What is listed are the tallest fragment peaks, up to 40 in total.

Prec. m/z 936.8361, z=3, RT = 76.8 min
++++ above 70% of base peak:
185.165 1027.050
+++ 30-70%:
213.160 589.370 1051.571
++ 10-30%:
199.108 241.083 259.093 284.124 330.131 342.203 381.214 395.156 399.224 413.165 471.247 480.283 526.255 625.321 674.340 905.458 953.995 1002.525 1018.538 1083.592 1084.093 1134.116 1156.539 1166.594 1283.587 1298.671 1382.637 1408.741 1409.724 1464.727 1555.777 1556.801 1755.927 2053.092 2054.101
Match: LVEEATIPTVTVFNKDPNNHPFVVK (near certain)
Modifications: none
Calculated monoisotopic mass: 2807.4858 Da
Intensity explained: 70%
Backbone bonds with an ion: 11 of 24
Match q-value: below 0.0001
Protein's organism: Solanum lycopersicum
Order not shown by the fragments: L1-V2, P8-V10, T11-F13, N14-K15, P17-H20, P21-K25
Interpreted peaks:
| m/z | ion |
|---|---|
| 185.165 | a2 |
| 199.108 | internal PT |
| 213.160 | b2 |
| 241.083 | internal EE-H2O |
| 259.093 | internal EE |
| 330.131 | internal EEA |
| 342.203 | b3 |
| 399.224 | internal PTVT |
| 471.247 | b4 |
| 589.370 | y5 |
| 625.321 | b6-H2O |
| 1018.538 | y18-NH3^2 |
| 1027.050 | y18^2 |
| 1051.571 | y9 |
| 1083.592 | y19^2 |
| 1084.093 | y19^2 13C |
| 1134.116 | y20^2 |
| 1166.594 | y10 |
| 1298.671 | y23^2 |
| 1408.741 | y12 |
| 1755.927 | y15 |
| 2053.092 | y18 |
| 2054.101 | y18 13C |

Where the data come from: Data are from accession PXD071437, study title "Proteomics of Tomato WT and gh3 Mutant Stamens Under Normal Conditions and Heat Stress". Species of origin: Solanum lycopersicum. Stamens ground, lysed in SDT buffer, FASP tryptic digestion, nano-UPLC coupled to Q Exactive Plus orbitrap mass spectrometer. Experimental condition: strain: Micro-Tom; material: stamens from 10 mm floral buds. Proteins were subjected to digestion with trypsin.